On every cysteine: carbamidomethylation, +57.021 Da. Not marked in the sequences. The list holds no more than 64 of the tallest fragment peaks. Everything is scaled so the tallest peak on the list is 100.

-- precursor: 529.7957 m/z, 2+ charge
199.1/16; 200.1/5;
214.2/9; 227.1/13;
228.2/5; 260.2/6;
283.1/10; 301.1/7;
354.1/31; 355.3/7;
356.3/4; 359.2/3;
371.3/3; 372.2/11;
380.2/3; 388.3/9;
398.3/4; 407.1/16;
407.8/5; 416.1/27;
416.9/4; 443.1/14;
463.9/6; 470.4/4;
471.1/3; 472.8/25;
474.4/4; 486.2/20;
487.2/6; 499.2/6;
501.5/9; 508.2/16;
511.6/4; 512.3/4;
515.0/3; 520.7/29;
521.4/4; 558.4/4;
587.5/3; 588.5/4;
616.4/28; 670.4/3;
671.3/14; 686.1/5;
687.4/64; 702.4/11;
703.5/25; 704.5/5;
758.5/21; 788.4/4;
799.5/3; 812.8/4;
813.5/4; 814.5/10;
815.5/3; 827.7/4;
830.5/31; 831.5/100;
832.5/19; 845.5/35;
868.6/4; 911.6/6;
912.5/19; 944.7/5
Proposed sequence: (carb)-AVSAADLQLK, tentative, 55% or (carb)-AVSAADIQLK, speculative, 30%
Explained peaks, assuming the first:
* 687.4 = y6
* 845.5 = y8
* 354.1 = b4-H2O
* 520.7 = prec-H2O²⁺
* 616.4 = y5
* 472.8 = y9²⁺
* 758.5 = y7
* 912.5 = b9
* 671.3 = b7
* 372.2 = b4
* 283.1 = b3-H2O
* 501.5 = y4
* 214.2 = b2
* 388.3 = y3
* 301.1 = b3
* 260.2 = y2
* 944.7 = y9
* 558.4 = b6
* 799.5 = b8
* 670.4 = y6-NH3

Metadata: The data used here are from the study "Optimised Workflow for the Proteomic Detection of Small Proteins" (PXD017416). The biological material was derived from Bacillus subtilis subsp. subtilis str. 168. The sample: strain: 168 trp+; material: cells; extract: Lys-C digest; method: LTQ Orbitrap Elite, CID. Fragmentation by CID. MS2 resolution: low (0.5 m/z tolerance).